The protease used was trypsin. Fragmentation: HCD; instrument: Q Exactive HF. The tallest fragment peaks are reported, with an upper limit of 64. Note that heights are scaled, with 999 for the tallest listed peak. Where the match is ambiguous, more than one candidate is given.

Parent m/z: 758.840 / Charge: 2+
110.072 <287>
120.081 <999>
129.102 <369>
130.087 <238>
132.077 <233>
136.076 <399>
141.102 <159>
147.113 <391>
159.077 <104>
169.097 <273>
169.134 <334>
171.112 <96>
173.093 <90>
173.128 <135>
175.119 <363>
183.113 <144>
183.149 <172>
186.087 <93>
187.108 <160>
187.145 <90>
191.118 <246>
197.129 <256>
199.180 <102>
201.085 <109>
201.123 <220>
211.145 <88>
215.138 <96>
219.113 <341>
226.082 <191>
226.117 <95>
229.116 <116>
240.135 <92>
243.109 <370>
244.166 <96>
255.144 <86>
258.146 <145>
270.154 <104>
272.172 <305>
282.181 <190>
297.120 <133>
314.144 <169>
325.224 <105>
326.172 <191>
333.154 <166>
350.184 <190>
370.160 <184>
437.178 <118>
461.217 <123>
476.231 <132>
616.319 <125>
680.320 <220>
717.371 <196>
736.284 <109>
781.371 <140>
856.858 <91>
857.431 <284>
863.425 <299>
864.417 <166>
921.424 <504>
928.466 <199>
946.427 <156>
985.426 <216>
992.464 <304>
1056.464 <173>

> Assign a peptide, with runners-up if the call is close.
* FANQAGM[Oxidation]TGFGM[Oxidation]PR 99%

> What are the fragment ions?
120.08 is immonium F | 921.42 is y9-CH4SO | 175.12 is y1 | 219.11 is b2 | 272.17 is y2 | 992.46 is y10-CH4SO | 191.12 is a2 | 680.32 is y6 | 985.43 is y9 | 717.37 is y7-CH4SO | 1056.46 is y10 | 314.14 is internal-ANQ | 333.15 is b3 | 781.37 is y7 | 476.23 is y4 | 616.32 is y6-CH4SO | 461.22 is b4 | 255.14 is y2-NH3